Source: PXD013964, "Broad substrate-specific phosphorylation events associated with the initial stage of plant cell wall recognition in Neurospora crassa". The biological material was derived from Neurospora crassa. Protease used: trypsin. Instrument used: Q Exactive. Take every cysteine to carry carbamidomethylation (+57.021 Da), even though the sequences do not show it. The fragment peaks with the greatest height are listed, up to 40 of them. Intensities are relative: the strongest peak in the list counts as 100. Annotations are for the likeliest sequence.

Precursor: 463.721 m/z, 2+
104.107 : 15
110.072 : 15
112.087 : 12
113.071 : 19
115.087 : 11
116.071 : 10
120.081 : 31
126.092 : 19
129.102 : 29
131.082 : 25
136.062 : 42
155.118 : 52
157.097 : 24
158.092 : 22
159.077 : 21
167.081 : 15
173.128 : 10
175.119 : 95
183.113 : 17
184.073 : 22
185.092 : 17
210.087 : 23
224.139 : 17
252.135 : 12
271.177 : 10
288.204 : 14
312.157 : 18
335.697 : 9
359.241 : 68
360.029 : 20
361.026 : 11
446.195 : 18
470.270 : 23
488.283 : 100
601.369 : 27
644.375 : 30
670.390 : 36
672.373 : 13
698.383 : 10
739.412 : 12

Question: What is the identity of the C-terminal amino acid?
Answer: Arginine (R).

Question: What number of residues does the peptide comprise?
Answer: Length: 8 residues.

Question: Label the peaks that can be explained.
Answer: {"175.119": "y1", "288.204": "y2", "359.241": "y3", "488.283": "y4", "601.369": "y5", "159.077": "b2", "158.092": "y1-17", "271.177": "y2-17", "470.270": "y4-18", "670.390": "y6-98", "335.697": "y6-98^2+", "131.082": "a2", "112.087": "R-17 immonium"}

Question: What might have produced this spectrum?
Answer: ASS[Phospho]LEALR
Est. probability: 99%

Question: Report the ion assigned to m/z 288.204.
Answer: Assignment for m/z 288.204: y2, i.e. the last 2 residues (LR), charge 1+.